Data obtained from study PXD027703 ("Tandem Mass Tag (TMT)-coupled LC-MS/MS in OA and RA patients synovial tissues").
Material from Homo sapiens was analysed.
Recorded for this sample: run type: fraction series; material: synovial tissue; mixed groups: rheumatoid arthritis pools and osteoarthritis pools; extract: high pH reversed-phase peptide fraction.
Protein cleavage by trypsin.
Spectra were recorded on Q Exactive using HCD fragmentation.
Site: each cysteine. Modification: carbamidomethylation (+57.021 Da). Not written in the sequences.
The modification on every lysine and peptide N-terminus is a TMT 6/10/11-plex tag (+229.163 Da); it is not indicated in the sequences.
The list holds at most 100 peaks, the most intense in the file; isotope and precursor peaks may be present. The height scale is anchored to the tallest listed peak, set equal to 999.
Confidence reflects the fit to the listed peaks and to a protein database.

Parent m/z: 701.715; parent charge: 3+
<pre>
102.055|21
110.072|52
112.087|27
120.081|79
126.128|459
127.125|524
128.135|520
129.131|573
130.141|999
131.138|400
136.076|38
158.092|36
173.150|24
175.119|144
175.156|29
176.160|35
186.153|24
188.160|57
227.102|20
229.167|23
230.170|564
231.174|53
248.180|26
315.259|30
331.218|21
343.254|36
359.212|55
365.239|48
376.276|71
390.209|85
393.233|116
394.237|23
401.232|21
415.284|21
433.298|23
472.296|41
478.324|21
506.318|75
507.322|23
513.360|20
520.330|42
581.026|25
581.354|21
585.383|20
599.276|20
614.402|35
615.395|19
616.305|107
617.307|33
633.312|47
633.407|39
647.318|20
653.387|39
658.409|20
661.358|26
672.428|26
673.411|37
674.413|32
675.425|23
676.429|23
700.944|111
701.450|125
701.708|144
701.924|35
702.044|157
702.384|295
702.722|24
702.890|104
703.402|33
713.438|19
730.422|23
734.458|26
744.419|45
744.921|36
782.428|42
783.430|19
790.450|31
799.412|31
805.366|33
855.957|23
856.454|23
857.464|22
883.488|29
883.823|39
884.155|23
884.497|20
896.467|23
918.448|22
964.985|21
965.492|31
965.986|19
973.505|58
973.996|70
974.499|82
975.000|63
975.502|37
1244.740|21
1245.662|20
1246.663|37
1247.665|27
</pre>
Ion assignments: y1 at 175.119, y4 at 390.209, y6 at 616.305, y10++ at 661.358, y12++ at 799.412, y13++ at 855.957, b1 at 393.233, b2 at 506.318, b3 at 653.387, b4 at 782.428, b5 at 896.467, b8++ at 744.419, y1-NH3 at 158.092, y6-NH3 at 599.276, b6-H2O at 965.492, a1 at 365.239, a2 at 478.324, immonium E at 102.055, immonium R-NH3 at 112.087, immonium F at 120.081, immonium Y at 136.076, intact tag at 230.170, reporter ion at 126.128, reporter ion at 127.125, reporter ion at 128.135, reporter ion at 129.131, reporter ion at 130.141, reporter ion at 131.138, intact tag 13C at 231.174, b1 13C at 394.237, b2 13C at 507.322, y6 13C at 617.307, b8++ 13C at 744.921, b4 13C at 783.430, y13++ 13C at 856.454
Call: YIFENSFKPEAGSR
Reliability: confident, 99%
Other candidates: none
Mods: only the fixed ones
Calculated monoisotopic mass: 2102.1202 Da
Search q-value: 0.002
Neutral mass: 2102.123 Da